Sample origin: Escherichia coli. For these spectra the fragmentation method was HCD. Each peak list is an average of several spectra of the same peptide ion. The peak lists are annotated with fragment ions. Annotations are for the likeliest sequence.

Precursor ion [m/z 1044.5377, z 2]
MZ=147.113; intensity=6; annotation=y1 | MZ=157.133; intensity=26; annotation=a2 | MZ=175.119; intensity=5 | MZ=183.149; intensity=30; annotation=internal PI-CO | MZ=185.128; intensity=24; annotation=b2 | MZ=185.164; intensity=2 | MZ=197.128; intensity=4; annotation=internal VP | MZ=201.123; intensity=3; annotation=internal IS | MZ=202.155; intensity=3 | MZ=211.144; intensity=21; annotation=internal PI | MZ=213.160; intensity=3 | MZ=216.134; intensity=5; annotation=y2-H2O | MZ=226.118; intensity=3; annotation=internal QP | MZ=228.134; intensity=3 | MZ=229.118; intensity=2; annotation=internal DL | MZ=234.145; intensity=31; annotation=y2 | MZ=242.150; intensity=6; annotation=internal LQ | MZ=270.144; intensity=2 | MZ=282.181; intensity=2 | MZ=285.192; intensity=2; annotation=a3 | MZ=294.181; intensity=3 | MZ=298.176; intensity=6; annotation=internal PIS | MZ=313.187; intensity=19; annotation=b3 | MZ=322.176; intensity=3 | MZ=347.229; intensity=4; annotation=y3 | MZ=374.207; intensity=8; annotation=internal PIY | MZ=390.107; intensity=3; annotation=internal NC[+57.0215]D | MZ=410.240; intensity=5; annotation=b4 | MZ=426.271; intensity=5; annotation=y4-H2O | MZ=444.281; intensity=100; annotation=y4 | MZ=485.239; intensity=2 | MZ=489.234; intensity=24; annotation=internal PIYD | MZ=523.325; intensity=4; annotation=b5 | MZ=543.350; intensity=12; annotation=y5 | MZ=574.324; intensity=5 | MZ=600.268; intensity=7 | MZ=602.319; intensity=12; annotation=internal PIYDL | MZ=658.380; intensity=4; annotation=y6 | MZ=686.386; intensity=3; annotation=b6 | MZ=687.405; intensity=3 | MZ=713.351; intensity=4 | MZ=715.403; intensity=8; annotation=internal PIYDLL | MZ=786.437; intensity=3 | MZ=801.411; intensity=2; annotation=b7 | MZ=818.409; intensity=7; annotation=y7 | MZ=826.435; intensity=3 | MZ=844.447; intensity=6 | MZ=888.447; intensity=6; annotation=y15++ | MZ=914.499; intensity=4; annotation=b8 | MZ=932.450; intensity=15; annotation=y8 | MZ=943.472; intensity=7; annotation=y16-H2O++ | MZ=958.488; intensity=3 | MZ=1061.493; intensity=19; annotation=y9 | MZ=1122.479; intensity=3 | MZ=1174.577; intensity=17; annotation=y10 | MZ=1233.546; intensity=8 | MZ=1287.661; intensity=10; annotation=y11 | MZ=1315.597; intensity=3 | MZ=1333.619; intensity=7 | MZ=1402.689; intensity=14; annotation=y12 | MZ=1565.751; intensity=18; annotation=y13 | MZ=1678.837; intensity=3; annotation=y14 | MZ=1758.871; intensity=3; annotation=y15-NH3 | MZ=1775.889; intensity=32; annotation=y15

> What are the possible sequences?
ALQPIYDLLENC[+57.0215]DVPISK (prob. 0.99)

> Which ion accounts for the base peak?
mz=444.281; ion=y4; description=the last 4 residues (PISK), charge 1+

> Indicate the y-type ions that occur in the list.
y1, y2, y3, y4, y5, y6, y7, y8, y9, y10, y11, y12, y13, y14 and y15.

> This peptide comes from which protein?
Isoaspartyl dipeptidase (iadA, P39377), residues 208 to 225.

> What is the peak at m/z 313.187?
At m/z 313.187 the ion is b3, which denotes the first 3 residues (ALQ), charge 1+.